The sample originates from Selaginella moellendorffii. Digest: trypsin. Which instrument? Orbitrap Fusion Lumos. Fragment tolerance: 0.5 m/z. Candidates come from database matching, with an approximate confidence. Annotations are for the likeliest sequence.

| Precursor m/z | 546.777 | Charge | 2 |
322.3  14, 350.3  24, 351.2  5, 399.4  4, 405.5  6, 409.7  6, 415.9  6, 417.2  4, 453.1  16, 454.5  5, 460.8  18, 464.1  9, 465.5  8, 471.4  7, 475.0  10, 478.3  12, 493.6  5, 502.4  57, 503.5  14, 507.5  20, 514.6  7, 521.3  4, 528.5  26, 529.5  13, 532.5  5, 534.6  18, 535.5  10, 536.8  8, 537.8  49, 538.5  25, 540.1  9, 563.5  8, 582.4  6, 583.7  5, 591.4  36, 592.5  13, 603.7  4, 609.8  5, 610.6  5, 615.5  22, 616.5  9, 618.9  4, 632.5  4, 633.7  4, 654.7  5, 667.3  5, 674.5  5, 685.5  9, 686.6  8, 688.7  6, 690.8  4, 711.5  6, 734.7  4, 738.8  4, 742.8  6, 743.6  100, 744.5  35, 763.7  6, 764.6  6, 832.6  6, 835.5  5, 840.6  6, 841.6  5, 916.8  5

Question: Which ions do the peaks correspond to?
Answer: 743.6: y7, 502.4: y4, 537.8: precursor-H2O(2+), 591.4: b5, 744.5: y7+i, 350.3: b2, 615.5: y5, 503.5: y4+i, 322.3: a2, 592.5: b5+i, 478.3: b4, 616.5: y5+i, 465.5: y8(2+), 351.2: b2+i

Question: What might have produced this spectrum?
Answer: YWGAIPETR
Assignment confidence: secure, 99%

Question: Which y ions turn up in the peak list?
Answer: y4, y5, y7 and y8.

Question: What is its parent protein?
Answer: Uncharacterized protein ycf2 (ycf2, C7B2F6), residues 927 to 935; it is shared, with other genes numbering 2.